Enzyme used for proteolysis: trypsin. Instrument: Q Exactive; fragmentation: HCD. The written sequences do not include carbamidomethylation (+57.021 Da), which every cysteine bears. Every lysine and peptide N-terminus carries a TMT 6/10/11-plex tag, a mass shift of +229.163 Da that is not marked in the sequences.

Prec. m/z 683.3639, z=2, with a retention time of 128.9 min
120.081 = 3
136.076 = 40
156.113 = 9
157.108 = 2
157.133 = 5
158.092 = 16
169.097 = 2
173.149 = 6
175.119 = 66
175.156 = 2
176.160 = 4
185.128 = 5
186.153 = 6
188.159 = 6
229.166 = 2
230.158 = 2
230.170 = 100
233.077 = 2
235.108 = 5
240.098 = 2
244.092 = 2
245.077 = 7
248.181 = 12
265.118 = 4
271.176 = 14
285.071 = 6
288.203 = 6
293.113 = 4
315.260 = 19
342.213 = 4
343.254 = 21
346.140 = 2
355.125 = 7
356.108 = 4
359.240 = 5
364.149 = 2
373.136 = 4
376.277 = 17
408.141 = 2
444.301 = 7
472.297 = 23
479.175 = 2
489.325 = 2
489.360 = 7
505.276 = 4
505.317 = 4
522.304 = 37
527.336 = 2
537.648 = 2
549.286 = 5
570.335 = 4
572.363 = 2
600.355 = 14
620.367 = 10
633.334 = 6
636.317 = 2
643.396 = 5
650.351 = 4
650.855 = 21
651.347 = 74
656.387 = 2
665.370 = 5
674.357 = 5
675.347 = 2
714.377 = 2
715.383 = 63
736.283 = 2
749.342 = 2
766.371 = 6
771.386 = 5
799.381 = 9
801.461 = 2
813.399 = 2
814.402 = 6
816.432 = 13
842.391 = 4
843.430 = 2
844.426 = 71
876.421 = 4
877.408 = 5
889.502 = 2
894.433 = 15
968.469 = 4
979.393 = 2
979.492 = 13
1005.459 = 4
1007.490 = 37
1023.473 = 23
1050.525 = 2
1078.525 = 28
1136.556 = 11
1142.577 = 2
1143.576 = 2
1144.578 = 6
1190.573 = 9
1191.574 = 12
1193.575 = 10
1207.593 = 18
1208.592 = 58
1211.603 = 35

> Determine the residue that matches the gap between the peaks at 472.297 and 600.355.
Between the peaks lies a gap of 128.058, matching glutamine (Q), for which the residue mass is 128.059.

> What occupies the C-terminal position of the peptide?
Arginine, symbol R.

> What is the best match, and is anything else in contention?
LEQDEYALR, probability 99%

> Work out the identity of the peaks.
m/z 175.119: y1
m/z 288.203: y2
m/z 359.240: y3
m/z 522.304: y4
m/z 651.347: y5
m/z 766.371: y6
m/z 894.433: y7
m/z 1023.473: y8
m/z 343.254: b1
m/z 472.297: b2
m/z 600.355: b3
m/z 715.383: b4
m/z 844.426: b5
m/z 1007.490: b6
m/z 1078.525: b7
m/z 157.108: y1-18
m/z 158.092: y1-17
m/z 271.176: y2-17
m/z 342.213: y3-17
m/z 505.276: y4-17
m/z 633.334: y5-18
m/z 749.342: y6-17
m/z 876.421: y7-18
m/z 877.408: y7-17
m/z 1005.459: y8-18
m/z 315.260: a1
m/z 444.301: a2
m/z 572.363: a3
m/z 816.432: a5
m/z 979.492: a6
m/z 1050.525: a7
m/z 674.357: precursor-18^2+
m/z 157.133: int. AL-28
m/z 185.128: int. AL
m/z 235.108: int. YA
m/z 244.092: int. QD
m/z 245.077: int. DE
m/z 265.118: int. EY-28
m/z 293.113: int. EY
m/z 346.140: int. EYA-18
m/z 355.125: int. EQD-18
m/z 364.149: int. EYA
m/z 373.136: int. EQD
m/z 408.141: int. DEY
m/z 479.175: int. DEYA
m/z 136.076: immonium Y
m/z 230.170: intact tag

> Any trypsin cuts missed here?
No site was missed.